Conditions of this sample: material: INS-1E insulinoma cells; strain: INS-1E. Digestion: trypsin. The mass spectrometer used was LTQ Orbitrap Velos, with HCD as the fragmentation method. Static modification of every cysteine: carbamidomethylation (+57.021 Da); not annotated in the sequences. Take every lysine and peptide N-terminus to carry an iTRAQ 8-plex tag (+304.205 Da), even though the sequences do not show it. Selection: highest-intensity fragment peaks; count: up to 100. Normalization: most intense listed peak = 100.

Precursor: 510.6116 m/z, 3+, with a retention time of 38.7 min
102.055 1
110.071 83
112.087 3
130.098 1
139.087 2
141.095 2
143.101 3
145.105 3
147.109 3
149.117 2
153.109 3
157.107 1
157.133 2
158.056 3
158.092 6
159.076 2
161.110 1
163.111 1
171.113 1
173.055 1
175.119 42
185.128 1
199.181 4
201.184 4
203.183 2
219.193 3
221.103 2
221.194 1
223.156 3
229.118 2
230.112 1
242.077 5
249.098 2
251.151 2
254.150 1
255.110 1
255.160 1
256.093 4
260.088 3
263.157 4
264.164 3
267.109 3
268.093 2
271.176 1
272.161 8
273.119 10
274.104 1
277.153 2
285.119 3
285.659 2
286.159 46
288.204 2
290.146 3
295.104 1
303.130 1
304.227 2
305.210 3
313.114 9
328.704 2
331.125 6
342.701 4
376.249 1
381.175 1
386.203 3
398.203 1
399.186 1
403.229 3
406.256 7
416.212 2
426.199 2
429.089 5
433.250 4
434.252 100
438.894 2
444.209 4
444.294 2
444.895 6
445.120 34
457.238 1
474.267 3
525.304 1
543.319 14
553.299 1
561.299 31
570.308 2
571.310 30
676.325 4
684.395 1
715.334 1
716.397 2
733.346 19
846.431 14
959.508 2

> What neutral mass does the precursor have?
M = (m/z − 1.00728) × 3 = 1528.813 Da.

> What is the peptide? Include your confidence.
EHLLGDSAIDR [0.99]

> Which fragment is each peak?
434.252 is b(1); 110.071 is imm H; 286.159 is b(2)²⁺; 175.119 is y(1); 561.299 is y(5); 571.310 is b(2); 733.346 is y(7); 846.431 is y(8); 543.319 is a(2); 273.119 is y(2)-NH3; 272.161 is internal SAI; 406.256 is a(1); 158.092 is y(1)-NH3; 331.125 is internal GDSA; 242.077 is internal GDS-H2O; 342.701 is b(3)²⁺; 256.093 is internal DSA-H2O; 676.325 is y(6); 386.203 is y(3)-NH3; 260.088 is internal GDS; 305.210 is intact tag; 112.087 is imm R-NH3; 474.267 is y(4); 223.156 is internal HL-CO; 290.146 is y(2); 403.229 is y(3); 159.076 is internal SA; 959.508 is y(9); 229.118 is internal ID; 277.153 is b(2)-H2O²⁺; 157.133 is internal AI-CO; 251.151 is internal HL; 684.395 is b(3); 715.334 is y(7)-H2O; 254.150 is internal SAI-H2O; 185.128 is internal AI; 157.107 is y(1)-H2O; 173.055 is internal GD; 553.299 is b(2)-H2O; 171.113 is internal LG; 274.104 is internal DSA; 102.055 is imm E; 457.238 is y(4)-NH3

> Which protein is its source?
Actin-histidine N-methyltransferase (Setd3, G3V6U9, Rattus norvegicus), residues 397 to 407.

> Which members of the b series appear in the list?
b1, b2 and b3.